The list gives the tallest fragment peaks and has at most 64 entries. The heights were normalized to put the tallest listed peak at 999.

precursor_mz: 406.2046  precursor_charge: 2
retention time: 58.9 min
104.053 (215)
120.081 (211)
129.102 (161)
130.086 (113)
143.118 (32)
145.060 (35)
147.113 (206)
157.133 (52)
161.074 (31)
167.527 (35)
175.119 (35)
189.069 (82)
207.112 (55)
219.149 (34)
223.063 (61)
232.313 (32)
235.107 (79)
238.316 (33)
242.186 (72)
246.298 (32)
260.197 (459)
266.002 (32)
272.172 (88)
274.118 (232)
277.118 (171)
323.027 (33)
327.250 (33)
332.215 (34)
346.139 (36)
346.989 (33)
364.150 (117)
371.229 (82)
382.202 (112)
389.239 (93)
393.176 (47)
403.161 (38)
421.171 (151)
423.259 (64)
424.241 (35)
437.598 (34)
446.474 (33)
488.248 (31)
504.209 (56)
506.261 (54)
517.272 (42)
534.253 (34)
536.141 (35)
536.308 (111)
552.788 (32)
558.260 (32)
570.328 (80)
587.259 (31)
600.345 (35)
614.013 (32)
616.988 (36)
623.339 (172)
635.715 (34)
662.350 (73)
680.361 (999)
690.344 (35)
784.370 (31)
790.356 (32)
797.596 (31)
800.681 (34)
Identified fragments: 104.053 immonium M, 120.081 immonium F, 129.102 y1-H2O+, 130.086 y1-NH3+, 145.060 internal GS, 147.113 y1+, 161.074 a2+, 189.069 b2+, 207.112 internal SF-CO, 235.107 internal SF, 242.186 y2-H2O+, 260.197 y2+, 277.118 internal FE, 346.139 internal SFE-H2O, 364.150 internal SFE, 371.229 y3-H2O+, 389.239 y3+, 421.171 internal GSFE, 536.308 y4+, 623.339 y5+, 662.350 y6-H2O+, 680.361 y6+
Call: MGSFELK
Reliability: high
Close rivals: none
Modified residues: none | Matched intensity: 66% | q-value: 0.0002 | From protein: Lipoyl-binding domain-containing protein (CHLRE_01g037850v5, A0A2K3E776) | Location: 84-90 | Taxon: Chlamydomonas reinhardtii

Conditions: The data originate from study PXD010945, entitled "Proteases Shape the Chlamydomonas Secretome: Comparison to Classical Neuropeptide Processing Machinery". In terms of species, the sample is from Chlamydomonas reinhardtii. The sample: material: soluble secretome of mating gametes; extract: SDS-PAGE gel slice, tryptic digest. Digestion: trypsin. Instrument | Orbitrap Fusion.